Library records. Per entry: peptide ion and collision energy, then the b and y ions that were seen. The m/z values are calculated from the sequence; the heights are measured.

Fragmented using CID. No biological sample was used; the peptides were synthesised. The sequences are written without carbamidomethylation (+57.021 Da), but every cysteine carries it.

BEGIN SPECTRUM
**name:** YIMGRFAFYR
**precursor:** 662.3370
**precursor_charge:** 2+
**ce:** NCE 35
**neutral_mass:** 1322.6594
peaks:
277.155:29.5% (b2) | 311.163:4.5% (b5++)
338.182:13.6% (y2) | 408.195:4.5% (b3)
430.232:4.5% (y6++) | 458.743:18.2% (y7++)
465.217:2.3% (b4) | 485.251:22.7% (y3)
493.749:4.5% (b8++) | 524.263:31.8% (y8++)
556.288:29.5% (y4) | 575.281:4.5% (b9++)
580.805:13.6% (y9++) | 621.318:40.9% (b5)
703.356:88.6% (y5) | 768.386:15.9% (b6)
839.423:43.2% (b7) | 916.479:9.1% (y7)
986.492:81.8% (b8) | 1047.519:9.1% (y8)
1149.555:100.0% (b9)
END SPECTRUM

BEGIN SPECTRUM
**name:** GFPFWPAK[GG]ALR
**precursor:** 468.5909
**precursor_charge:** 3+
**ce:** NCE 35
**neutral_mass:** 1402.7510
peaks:
205.097:10.0% (b2) | 359.240:1.0% (y3)
385.238:6.0% (y6++) | 449.218:5.0% (b4)
478.277:2.0% (y7++) | 523.266:1.0% (b8++)
551.811:4.0% (y8++) | 600.338:100.0% (y9++)
601.378:70.0% (y4) | 635.298:2.0% (b5)
END SPECTRUM

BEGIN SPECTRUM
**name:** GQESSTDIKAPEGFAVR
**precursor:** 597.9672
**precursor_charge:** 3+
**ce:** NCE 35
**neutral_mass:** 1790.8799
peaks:
186.087:5.0% (b2) | 315.130:4.0% (b3)
388.208:17.0% (y7++) | 402.162:1.0% (b4)
423.727:4.0% (y8++) | 487.775:7.0% (y9++)
492.293:2.0% (y4) | 509.246:3.0% (b10++)
544.317:9.0% (y10++) | 549.314:5.0% (y5)
622.294:1.0% (b12++) | 652.354:12.0% (y12++)
678.357:2.0% (y6) | 695.870:15.0% (y13++)
705.269:2.0% (b7) | 739.386:44.0% (y14++)
775.410:10.0% (y7) | 803.907:100.0% (y15++)
818.353:3.0% (b8) | 846.447:2.0% (y8)
1017.485:4.0% (b10)
END SPECTRUM

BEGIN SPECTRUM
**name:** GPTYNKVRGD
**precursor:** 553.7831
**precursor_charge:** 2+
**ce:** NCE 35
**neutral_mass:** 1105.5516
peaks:
256.129:16.7% (b3) | 331.169:2.4% (b6++)
344.690:3.6% (y6++) | 347.167:44.0% (y3)
419.193:8.3% (b4) | 426.222:48.8% (y7++)
446.236:64.3% (y4) | 458.754:100.0% (b8++)
476.746:70.2% (y8++) | 487.264:51.2% (b9++)
525.272:40.5% (y9++) | 533.235:16.7% (b5)
574.331:53.6% (y5) | 661.330:10.7% (b6)
688.374:100.0% (y6) | 760.399:17.9% (b7)
851.437:85.7% (y7) | 952.485:36.9% (y8)
END SPECTRUM

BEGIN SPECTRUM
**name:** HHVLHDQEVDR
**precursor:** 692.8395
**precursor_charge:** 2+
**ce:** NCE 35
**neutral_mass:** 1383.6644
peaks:
275.125:45.9% (b2) | 290.146:2.4% (y2)
374.194:17.7% (b3) | 389.214:11.8% (y3)
487.278:12.9% (b4) | 518.257:8.2% (y4)
548.270:2.4% (b9++) | 605.784:7.1% (b10++)
624.336:100.0% (b5) | 646.315:49.4% (y5)
739.363:24.7% (b6) | 761.342:15.3% (y6)
898.401:61.2% (y7) | 996.465:7.1% (b8)
1011.485:87.1% (y8) | 1095.533:3.5% (b9)
1110.554:88.2% (y9) | 1210.560:29.4% (b10)
1247.613:1.2% (y10)
END SPECTRUM

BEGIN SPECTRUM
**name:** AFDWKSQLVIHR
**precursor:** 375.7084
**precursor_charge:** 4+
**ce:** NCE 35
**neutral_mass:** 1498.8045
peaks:
213.135:1.0% (y3++) | 219.113:9.0% (b2)
262.669:2.0% (y4++) | 312.178:2.0% (y2)
334.140:6.0% (b3) | 389.565:29.0% (y9+++)
425.262:8.0% (y3) | 426.756:3.0% (y7++)
427.907:100.0% (y10+++) | 476.930:20.0% (y11+++)
488.748:1.0% (b8++) | 490.804:3.0% (y8++)
524.330:2.0% (y4) | 583.843:1.0% (y9++)
END SPECTRUM

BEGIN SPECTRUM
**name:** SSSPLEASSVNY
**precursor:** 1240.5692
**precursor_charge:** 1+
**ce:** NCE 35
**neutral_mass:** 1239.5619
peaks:
395.193:2.0% (y3) | 569.257:4.0% (y5)
601.283:12.0% (b6) | 640.294:22.0% (y6)
672.320:34.0% (b7) | 759.352:26.0% (b8)
769.336:32.0% (y7) | 846.384:20.0% (b9)
882.420:8.0% (y8) | 945.452:100.0% (b10)
979.473:92.0% (y9) | 1059.495:78.0% (b11)
1066.505:36.0% (y10)
END SPECTRUM

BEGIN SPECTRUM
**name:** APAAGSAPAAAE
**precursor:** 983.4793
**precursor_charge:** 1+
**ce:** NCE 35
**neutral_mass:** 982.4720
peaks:
311.171:10.0% (b4) | 368.193:3.0% (b5)
455.225:26.0% (b6) | 458.225:73.0% (y5)
526.262:77.0% (b7) | 529.262:15.0% (y6)
616.294:10.0% (y7) | 623.315:4.0% (b8)
673.315:9.0% (y8) | 694.352:23.0% (b9)
744.352:34.0% (y9) | 765.389:100.0% (b10)
815.389:12.0% (y10) | 836.426:96.0% (b11)
912.442:12.0% (y11)
END SPECTRUM

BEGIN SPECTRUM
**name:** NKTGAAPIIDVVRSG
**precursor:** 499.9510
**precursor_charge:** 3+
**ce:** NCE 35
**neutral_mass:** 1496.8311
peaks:
163.071:7.0% (y2) | 243.145:5.0% (b2)
316.672:3.0% (y6++) | 319.172:22.0% (y3)
320.674:20.0% (b7++) | 344.193:1.0% (b3)
373.214:29.0% (y7++) | 377.216:30.0% (b8++)
401.214:1.0% (b4) | 418.241:90.0% (y4)
429.756:3.0% (y8++) | 433.758:55.0% (b9++)
472.251:14.0% (b5) | 478.282:33.0% (y9++)
491.272:25.0% (b10++) | 513.801:3.0% (y10++)
517.309:28.0% (y5) | 540.806:51.0% (b11++)
543.289:29.0% (b6) | 577.830:1.0% (y12++)
590.340:26.0% (b12++) | 628.354:4.0% (y13++)
632.336:79.0% (y6) | 640.341:2.0% (b7)
668.391:100.0% (b13++) | 711.907:4.0% (b14++)
745.420:25.0% (y7) | 753.425:42.0% (b8)
858.504:3.0% (y8) | 866.509:3.0% (b9)
981.536:4.0% (b10)
END SPECTRUM

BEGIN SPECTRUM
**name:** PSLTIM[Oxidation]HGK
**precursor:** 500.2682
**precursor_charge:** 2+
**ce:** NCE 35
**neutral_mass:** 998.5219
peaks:
185.092:25.7% (b2) | 204.134:14.3% (y2)
298.176:22.9% (b3) | 301.160:5.7% (y5++)
341.193:22.9% (y3) | 351.684:5.7% (y6++)
398.705:11.4% (b7++) | 399.224:45.7% (b4)
408.226:40.0% (y7++) | 427.215:20.0% (b8++)
451.742:60.0% (y8++) | 488.229:54.3% (y4)
512.308:11.4% (b5) | 601.313:40.0% (y5)
659.343:8.6% (b6) | 702.360:100.0% (y6)
796.402:11.4% (b7) | 815.444:68.6% (y7)
853.424:20.0% (b8) | 902.476:42.8% (y8)
END SPECTRUM